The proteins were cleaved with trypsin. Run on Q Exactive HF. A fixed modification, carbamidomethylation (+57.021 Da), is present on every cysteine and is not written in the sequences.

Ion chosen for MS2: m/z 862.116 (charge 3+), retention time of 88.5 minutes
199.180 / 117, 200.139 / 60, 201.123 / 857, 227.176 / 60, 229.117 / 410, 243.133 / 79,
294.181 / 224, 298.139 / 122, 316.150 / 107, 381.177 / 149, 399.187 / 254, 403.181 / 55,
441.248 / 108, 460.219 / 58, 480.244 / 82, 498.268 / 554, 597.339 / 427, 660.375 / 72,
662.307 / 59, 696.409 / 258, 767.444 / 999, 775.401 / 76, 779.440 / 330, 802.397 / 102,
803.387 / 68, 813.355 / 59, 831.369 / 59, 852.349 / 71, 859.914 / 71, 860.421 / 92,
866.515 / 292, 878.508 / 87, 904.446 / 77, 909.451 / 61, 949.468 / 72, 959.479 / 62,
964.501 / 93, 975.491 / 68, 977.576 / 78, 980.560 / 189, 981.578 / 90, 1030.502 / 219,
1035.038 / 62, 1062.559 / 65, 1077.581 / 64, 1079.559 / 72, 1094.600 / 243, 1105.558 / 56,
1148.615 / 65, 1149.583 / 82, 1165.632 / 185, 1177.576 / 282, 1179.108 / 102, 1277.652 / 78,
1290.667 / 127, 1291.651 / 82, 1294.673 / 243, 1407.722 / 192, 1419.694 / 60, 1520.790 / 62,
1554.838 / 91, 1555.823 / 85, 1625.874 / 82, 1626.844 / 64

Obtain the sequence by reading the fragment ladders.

At charge 3+, a precursor m/z of 862.116 gives a neutral mass of 2583.326 Da.

y series from the C-terminal end, starting value H2O + H+ (19.018):
y2 294.181: +275.163 = possibly F + K (order not shown)
y3 441.248: +147.067 = F
y4 498.268: +57.020 = G
y5 597.339: +99.071 = V
y6 696.409: +99.070 = V
y7 767.444: +71.035 = A
y8 866.515: +99.071 = V
y9 980.560: +114.045 = N
y10 1094.600: +114.040 = N
y11 1165.632: +71.032 = A
y12 1294.673: +129.041 = E
y14 1554.838: +260.165 = possibly F + L/I (order not shown)
y15 1625.874: +71.036 = A
What remains between the final y ion and the whole peptide (MH+)? 958.46 = residues left unassigned

Take a proton (1.007) as the start and read the b series from the N-terminus:
b2 229.117: +228.110 = possibly D + L/I, or E + V, or M + P (order not shown)
b3 316.150: +87.033 = S
b 831.369: +515.219 = residues left unassigned
b 959.479: +128.110 = K
b 1030.502: +71.023 = A
b 1177.576: +147.074 = F
b 1290.667: +113.091 = L/I
b 1419.694: +129.027 = E

Putting the steps together: (228.110 Da)S(515.219 Da)KAFLEANNVAVVGF(275.163 Da). This is not a full sequence. L is written for L/I.

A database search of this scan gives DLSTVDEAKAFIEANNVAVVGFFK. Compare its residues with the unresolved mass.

Gap 228.110 -> DL (228.111)
Gap 515.219 -> TVDEA (515.223)
Gap 275.163 -> FK (275.163)
The whole peptide comes to 2583.322 Da, against 2583.326 measured.

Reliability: confident
Annotated peaks: 294.181 [y2], 441.248 [y3], 498.268 [y4], 597.339 [y5], 696.409 [y6], 767.444 [y7], 866.515 [y8], 980.560 [y9], 1094.600 [y10], 1165.632 [y11], 1294.673 [y12], 1554.838 [y14], 1625.874 [y15], 1035.038 [y19 2+], 229.117 [b2], 316.150 [b3], 831.369 [b8], 959.479 [b9], 480.244 [b9 2+], 1030.502 [b10], 1177.576 [b11], 1290.667 [b12], 1419.694 [b13], 859.914 [b16 2+], 909.451 [b17 2+], 1077.581 [y10-NH3], 1148.615 [y11-NH3], 1277.652 [y12-NH3], 298.139 [b3-H2O], 399.187 [b4-H2O], 813.355 [b8-H2O], 201.123 [a2], 1149.583 [a11], 200.139 [int AK], 243.133 [int IE], 403.181 [int STVD], 860.421 [b16 2+ isotope]